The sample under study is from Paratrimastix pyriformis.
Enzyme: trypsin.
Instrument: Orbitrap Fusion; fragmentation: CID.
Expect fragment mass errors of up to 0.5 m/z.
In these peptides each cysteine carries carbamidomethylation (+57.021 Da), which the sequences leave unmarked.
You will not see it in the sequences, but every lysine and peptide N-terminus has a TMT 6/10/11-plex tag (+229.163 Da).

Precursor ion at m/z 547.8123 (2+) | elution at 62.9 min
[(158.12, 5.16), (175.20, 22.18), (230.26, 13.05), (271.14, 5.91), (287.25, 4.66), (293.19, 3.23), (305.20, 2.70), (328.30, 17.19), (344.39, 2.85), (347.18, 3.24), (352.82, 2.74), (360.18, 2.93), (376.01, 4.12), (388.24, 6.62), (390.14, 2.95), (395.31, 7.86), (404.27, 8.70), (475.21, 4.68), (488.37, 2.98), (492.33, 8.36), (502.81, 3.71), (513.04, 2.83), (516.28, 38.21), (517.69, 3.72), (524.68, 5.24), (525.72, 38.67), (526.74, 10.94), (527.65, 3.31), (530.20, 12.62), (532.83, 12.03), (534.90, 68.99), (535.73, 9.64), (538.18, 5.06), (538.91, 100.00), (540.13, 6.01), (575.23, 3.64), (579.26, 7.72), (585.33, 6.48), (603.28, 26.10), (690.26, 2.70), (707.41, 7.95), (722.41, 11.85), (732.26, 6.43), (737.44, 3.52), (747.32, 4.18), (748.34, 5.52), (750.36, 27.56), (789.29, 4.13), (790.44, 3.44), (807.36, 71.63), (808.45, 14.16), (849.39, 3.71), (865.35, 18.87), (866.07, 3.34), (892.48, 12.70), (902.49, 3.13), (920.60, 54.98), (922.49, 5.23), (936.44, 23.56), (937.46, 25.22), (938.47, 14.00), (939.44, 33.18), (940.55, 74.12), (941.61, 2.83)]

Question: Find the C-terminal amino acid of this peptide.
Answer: Arginine, symbol R.

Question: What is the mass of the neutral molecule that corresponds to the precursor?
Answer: 1093.610 Da. Working: subtract the proton mass 1.00728 from the m/z, then multiply by 2.

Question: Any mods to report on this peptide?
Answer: None to report.

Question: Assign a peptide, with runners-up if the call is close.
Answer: GTQSFGLR (0.99)

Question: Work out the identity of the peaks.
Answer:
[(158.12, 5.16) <y1-NH3>, (175.20, 22.18) <y1>, (230.26, 13.05) <?>, (271.14, 5.91) <y2-NH3>, (287.25, 4.66) <b1>, (293.19, 3.23) <?>, (305.20, 2.70) <?>, (328.30, 17.19) <?>, (344.39, 2.85) <?>, (347.18, 3.24) <?>, (352.82, 2.74) <?>, (360.18, 2.93) <a2>, (376.01, 4.12) <?>, (388.24, 6.62) <b2>, (390.14, 2.95) <?>, (395.31, 7.86) <?>, (404.27, 8.70) <?>, (475.21, 4.68) <y4-NH3>, (488.37, 2.98) <a3>, (492.33, 8.36) <y4>, (502.81, 3.71) <?>, (513.04, 2.83) <?>, (516.28, 38.21) <b3>, (517.69, 3.72) <?>, (524.68, 5.24) <?>, (525.72, 38.67) <?>, (526.74, 10.94) <?>, (527.65, 3.31) <?>, (530.20, 12.62) <?>, (532.83, 12.03) <?>, (534.90, 68.99) <?>, (535.73, 9.64) <?>, (538.18, 5.06) <?>, (538.91, 100.00) <parent-H2O++>, (540.13, 6.01) <?>, (575.23, 3.64) <?>, (579.26, 7.72) <y5>, (585.33, 6.48) <b4-H2O>, (603.28, 26.10) <b4>, (690.26, 2.70) <y6-NH3>, (707.41, 7.95) <y6>, (722.41, 11.85) <a5>, (732.26, 6.43) <?>, (737.44, 3.52) <?>, (747.32, 4.18) <?>, (748.34, 5.52) <?>, (750.36, 27.56) <b5>, (789.29, 4.13) <?>, (790.44, 3.44) <?>, (807.36, 71.63) <b6>, (808.45, 14.16) <y7>, (849.39, 3.71) <?>, (865.35, 18.87) <?>, (866.07, 3.34) <?>, (892.48, 12.70) <a7>, (902.49, 3.13) <b7-H2O>, (920.60, 54.98) <b7>, (922.49, 5.23) <?>, (936.44, 23.56) <?>, (937.46, 25.22) <?>, (938.47, 14.00) <?>, (939.44, 33.18) <?>, (940.55, 74.12) <?>, (941.61, 2.83) <?>]

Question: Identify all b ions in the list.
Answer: b1, b2, b3, b4, b5, b6 and b7.

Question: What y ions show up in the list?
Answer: y1, y4, y5, y6 and y7.

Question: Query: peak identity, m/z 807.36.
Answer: m/z: 807.36 | Ion: b6 | Description: the first 6 residues (GTQSFG), charge 1+